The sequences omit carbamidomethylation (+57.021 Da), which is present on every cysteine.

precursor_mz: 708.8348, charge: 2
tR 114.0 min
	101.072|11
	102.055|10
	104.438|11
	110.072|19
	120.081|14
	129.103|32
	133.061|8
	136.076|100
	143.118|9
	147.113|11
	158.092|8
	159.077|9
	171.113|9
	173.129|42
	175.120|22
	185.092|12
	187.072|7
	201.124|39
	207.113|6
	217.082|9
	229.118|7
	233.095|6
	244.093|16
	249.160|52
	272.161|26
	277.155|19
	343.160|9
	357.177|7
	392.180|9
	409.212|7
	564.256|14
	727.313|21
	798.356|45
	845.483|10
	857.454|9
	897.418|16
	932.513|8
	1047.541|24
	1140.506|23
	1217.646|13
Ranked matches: {"YLDQVAYACASR": 0.99}
Elemental formula: C61H93N17O20S
Precursor error: +3.3 ppm
Intensity explained: 56%
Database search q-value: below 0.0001
Precursor neutral mass: 1415.655 Da
Order taken from the database: Y1-L2, A8-S11
Explained peaks: 101.072 Q immonium, 136.076 Y immonium, 143.118 VA-28 internal, 158.092 y1-17, 159.077 AS internal, 171.113 VA internal, 175.120 y1, 229.118 LD internal, 244.093 DQ internal, 249.160 a2, 277.155 b2, 343.160 DQV internal, 357.177 LDQ internal, 392.180 b3, 564.256 y5, 727.313 y6, 798.356 y7, 897.418 y8, 1140.506 y10
Probably mixed in: TVAVDSGTTVQALR/2 at m/z 709.39, with 201.124 b2, 272.161 b3, 845.483 y8, 932.513 y9, 1047.541 y10, 1217.646 y12

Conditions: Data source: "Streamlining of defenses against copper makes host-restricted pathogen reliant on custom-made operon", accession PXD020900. Sample organism: Bordetella bronchiseptica. Experimental condition: material: cells; medium: Stainer-Scholte medium. The proteins had been digested by trypsin. The instrument was Q Exactive.